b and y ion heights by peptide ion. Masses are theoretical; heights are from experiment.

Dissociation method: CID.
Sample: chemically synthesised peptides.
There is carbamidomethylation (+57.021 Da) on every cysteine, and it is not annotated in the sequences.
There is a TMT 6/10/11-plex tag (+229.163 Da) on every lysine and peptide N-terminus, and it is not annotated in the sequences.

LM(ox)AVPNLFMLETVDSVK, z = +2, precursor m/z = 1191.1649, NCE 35
343.254 2 b1
376.276 11 y1
475.344 2 y2
490.290 7 b2
560.327 2 y8^2
561.327 16 b3
562.376 39 y3
660.395 39 b4
677.403 12 y4
776.472 3 y5
861.471 1 y13^2
871.491 4 b6
877.519 9 y6
946.524 8 y15^2
984.575 9 b7
1006.562 8 y7
1119.646 9 y8
1131.643 8 b8
1250.686 8 y9
1262.684 5 b9
1375.768 5 b10
1397.755 15 y10
1504.811 6 b11
1510.839 5 y11
1605.858 2 b12
1624.882 1 y12
1704.927 5 b13
1721.935 100 y13
1819.953 19 b14
1821.003 7 y14
1892.040 4 y15

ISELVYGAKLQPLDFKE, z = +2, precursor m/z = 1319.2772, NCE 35
430.286 5 b2
505.318 13 y2
559.329 26 b3
652.387 76 y3
672.413 38 b4
710.434 2 b9^2
766.976 1 b10^2
767.414 15 y4
771.481 48 b5
788.479 2 y9^2
823.998 3 y10^2
831.006 15 b11^2
852.508 11 y11^2
880.498 5 y5
934.040 12 y12^2
934.545 33 b6
936.074 4 b13^2
977.551 100 y6
983.574 8 y13^2
991.566 16 b7
993.587 37 b14^2
1040.116 14 y14^2
1062.603 16 b8
1067.122 4 b15^2
1104.638 5 y15^2
1105.609 10 y7
1148.154 23 y16^2
1218.693 32 y8
1245.751 52 b16^2
1419.861 40 b9
1532.945 41 b10
1575.951 22 y9
1646.988 8 y10
1661.004 74 b11
1704.010 35 y11
1867.073 23 y12
1871.141 7 b13
1966.141 8 y13
1986.168 50 b14

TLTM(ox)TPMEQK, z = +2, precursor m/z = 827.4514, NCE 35
331.218 18 b1
376.276 30 y1
431.239 1 y5^2
444.302 23 b2
504.334 34 y2
545.350 28 b3
605.804 3 y8^2
633.377 11 y3
662.346 1 y9^2
692.385 14 b4
764.417 15 y4
793.433 35 b5
861.470 100 y5
962.518 31 y6
1021.526 5 b7
1109.553 15 y7
1150.569 24 b8
1210.601 23 y8
1278.627 12 b9
1323.685 13 y9

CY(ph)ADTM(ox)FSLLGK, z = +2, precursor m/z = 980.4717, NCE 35
376.276 33 y1
390.201 6 b1
433.297 46 y2
447.287 2 y6^2
520.804 2 y7^2
546.381 31 y3
571.328 2 y8^2
628.842 4 y9^2
633.231 10 b2
659.465 22 y4
664.360 2 y10^2
704.268 13 b3
746.497 27 y5
819.295 100 b4
893.566 33 y6
920.342 15 b5
1040.601 8 y7
1067.378 8 b6
1141.649 50 y8
1214.446 10 b7
1256.676 7 y9
1301.478 4 b8
1327.713 6 y10
1414.562 4 b9
1527.646 17 b10
1570.743 3 y11
1584.668 11 b11

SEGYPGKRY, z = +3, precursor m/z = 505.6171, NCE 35
182.081 4 y1
317.202 7 b1
338.182 1 y2
376.734 1 y4^2
425.261 25 y5^2
446.245 47 b2
535.303 100 y7^2
589.335 15 b7^2
599.825 15 y8^2
666.330 41 b4
667.385 18 b8^2
695.440 7 y3
752.462 1 y4
763.382 1 b5
849.514 4 y5

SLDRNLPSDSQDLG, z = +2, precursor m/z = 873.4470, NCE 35
430.286 1 b2
513.301 1 b7^2
545.313 13 b3
556.817 2 b8^2
614.330 47 b9^2
657.846 2 b10^2
701.414 2 b4
721.875 7 b11^2
779.389 100 b12^2
815.457 3 b5
818.353 7 y8
835.931 9 b13^2
928.541 12 b6
1201.581 9 y11
1227.653 5 b9

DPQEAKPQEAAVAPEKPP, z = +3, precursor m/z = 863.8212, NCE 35
345.197 39 b1
398.742 6 y5^2
442.250 4 b2
519.313 1 y8^2
554.832 4 y9^2
564.327 30 b6^2
570.381 9 y3
612.853 7 b7^2
619.353 1 y10^2
676.882 10 b8^2
683.382 3 y11^2
699.424 23 y4
731.909 6 y12^2
741.404 31 b9^2
770.388 10 b5
776.922 56 b10^2
796.477 69 y5
812.441 91 b11^2
867.514 4 y6
897.494 100 b13^2
910.538 4 y13^2
946.056 14 y14^2
966.582 11 y7
1010.578 11 y15^2
1037.619 7 y8
1074.607 3 y16^2
1108.656 7 y9
1123.133 44 y17^2
1127.646 7 b6
1189.170 13 b16^2
1237.699 1 y10
1462.810 6 y12
1552.837 1 b10

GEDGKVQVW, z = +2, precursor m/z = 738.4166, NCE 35
287.192 3 b1
304.166 1 y2
416.234 8 b2
432.224 4 y3
444.779 3 y5^2
473.290 8 y6^2
522.808 16 b6^2
530.803 4 y7^2
531.261 57 b3
586.837 100 b7^2
588.283 2 b4
595.324 1 y8^2
636.372 95 b8^2
888.550 1 y5
945.541 51 b5
1044.609 4 b6
1060.599 5 y7
1172.668 2 b7
1189.641 1 y8

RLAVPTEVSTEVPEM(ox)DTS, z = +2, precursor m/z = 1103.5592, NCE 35
386.271 6 b1
469.160 5 y4
499.355 8 b2
570.393 16 b3
598.202 3 y5
642.380 21 b10^2
669.461 72 b4
695.255 84 y6
706.901 36 b11^2
756.435 44 b12^2
766.514 3 b5
794.324 21 y7
804.962 3 b13^2
867.561 6 b6
869.483 38 b14^2
923.366 5 y8
943.001 11 b15^2
996.604 45 b7
1000.514 9 b16^2
1024.414 7 y9
1051.038 30 b17^2
1095.672 6 b8
1111.446 2 y10
1182.704 9 b9
1210.514 3 y11
1283.752 6 b10
1339.557 2 y12
1412.795 45 b11
1511.863 100 b12
1537.657 7 y14
1608.916 1 b13
1636.726 2 y15
1737.958 2 b14

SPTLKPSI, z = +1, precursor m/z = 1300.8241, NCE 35
515.303 2 b3
628.387 5 b4
673.445 7 y4
786.529 2 y5
984.629 25 y7
985.645 100 b5
1082.697 1 b6
1169.729 4 b7

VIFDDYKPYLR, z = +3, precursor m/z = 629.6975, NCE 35
329.239 7 b1
442.323 6 b2
451.266 1 y3
453.292 2 y5^2
534.824 100 y6^2
548.319 9 y4
589.391 3 b3
592.337 47 y7^2
649.851 4 y8^2
670.387 37 b7^2
704.418 33 b4
718.913 3 b8^2
723.385 9 y9^2
779.927 18 y10^2
800.445 14 b9^2
819.445 44 b5
856.987 23 b10^2
982.508 1 b6
1183.667 1 y7

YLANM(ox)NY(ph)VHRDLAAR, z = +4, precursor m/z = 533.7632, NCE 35
175.119 2 y1
215.642 3 y4^2
317.193 6 y3
351.206 19 y6^2
393.234 9 b1
394.192 6 y9^3
430.277 16 y4
432.207 12 y10^3
469.270 100 y8^2
481.218 33 y11^3
506.318 41 b2
519.233 77 y12^3
542.912 3 y13^3
545.304 6 y5
568.259 12 b11^3
577.355 53 b3
580.606 2 y14^3
590.785 58 y9^2
605.953 6 b12^3
629.632 5 b13^3
653.311 11 b14^3
691.398 53 b4
716.320 5 b9^2
721.324 36 y11^2
778.345 11 y12^2
838.433 5 b5

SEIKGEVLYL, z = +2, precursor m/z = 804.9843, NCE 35
446.245 4 b2
487.308 2 b5^2
551.829 30 b6^2
559.329 2 b3
601.363 37 b7^2
636.360 2 y5
657.905 100 b8^2
739.437 68 b9^2
916.587 2 b4
1050.640 2 y7
1102.651 2 b6
1163.724 3 y8
1201.719 2 b7
1292.766 1 y9
1314.803 2 b8